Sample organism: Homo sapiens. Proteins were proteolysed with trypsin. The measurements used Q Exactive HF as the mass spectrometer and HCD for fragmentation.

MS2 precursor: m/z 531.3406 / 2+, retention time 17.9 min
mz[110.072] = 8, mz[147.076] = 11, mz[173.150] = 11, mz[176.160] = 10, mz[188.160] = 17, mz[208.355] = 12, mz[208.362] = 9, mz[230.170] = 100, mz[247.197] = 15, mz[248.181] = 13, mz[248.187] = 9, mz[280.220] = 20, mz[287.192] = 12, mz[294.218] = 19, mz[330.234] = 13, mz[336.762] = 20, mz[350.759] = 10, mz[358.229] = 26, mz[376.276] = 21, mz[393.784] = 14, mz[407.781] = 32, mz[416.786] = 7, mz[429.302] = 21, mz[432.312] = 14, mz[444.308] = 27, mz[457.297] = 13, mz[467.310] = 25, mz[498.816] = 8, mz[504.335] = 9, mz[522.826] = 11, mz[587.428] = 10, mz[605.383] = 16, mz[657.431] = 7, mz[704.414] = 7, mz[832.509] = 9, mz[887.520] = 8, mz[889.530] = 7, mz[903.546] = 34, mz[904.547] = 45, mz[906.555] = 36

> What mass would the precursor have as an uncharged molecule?
1060.667 Da, where the mass equals 2 times (m/z − 1.00728).

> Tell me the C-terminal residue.
K = lysine.

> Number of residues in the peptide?
Peptide length = 7 residues.

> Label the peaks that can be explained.
376.276 [y1], 504.335 [y3], 605.383 [y4], 287.192 [b1], 358.229 [b2], 457.297 [b3], 330.234 [a2], 429.302 [a3], 522.826 [parent-NH3++], 230.170 [whole tag]

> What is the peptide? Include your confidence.
[+229.1629]-GAVTGAK[+229.1629]
Est. probability: 99%
Not ruled out: -

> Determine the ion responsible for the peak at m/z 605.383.
At m/z 605.383 the ion is y4, which denotes the last 4 residues (TGAK), charge 1+.

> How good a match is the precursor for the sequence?
Compared with the calculated m/z (531.3396), the error amounts to +1.9 ppm.